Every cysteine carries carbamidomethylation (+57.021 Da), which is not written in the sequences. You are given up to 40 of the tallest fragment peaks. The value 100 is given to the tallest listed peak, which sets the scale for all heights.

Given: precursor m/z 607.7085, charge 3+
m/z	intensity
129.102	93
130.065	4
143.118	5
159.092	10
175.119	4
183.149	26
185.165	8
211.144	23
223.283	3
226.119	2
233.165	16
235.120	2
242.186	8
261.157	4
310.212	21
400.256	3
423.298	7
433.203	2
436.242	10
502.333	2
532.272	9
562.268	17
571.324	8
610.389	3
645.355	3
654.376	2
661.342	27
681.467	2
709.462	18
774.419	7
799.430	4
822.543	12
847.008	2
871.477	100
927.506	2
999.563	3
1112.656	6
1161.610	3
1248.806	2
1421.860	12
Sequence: KTGLPLVLKPIVGSWGR
Confidence: firm
Elemental formula: C86H145N23O20; Calculated monoisotopic mass: 1820.1036 Da; Bond coverage: 10 of 16; Protein: Lysine biosynthesis enzyme (lysX2, A0A060HKA9); Protein's organism: Nitrososphaera viennensis; Precursor neutral mass: 1820.104 Da
Peak annotations: 175.119 is y1 | 562.268 is y5 | 661.342 is y6 | 774.419 is y7 | 871.477 is y8 | 436.242 is y8 2+ | 999.563 is y9 | 1112.656 is y10 | 1421.860 is y13 | 847.008 is y16 2+ | 400.256 is b4 | 610.389 is b6 | 709.462 is b7 | 822.543 is b8 | 681.467 is a7 | 183.149 is internal-LP-CO | 211.144 is internal-LP | 242.186 is internal-LK | 310.212 is internal-PLV | 423.298 is internal-LPLV | 159.092 is Imm-W

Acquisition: Material from Nitrososphaera viennensis EN76 was analysed. Digested with trypsin. The instrument in this experiment was Q Exactive Plus. Peaks come from MaxQuant's processed lists, in which most multiply charged fragments are given as 1+.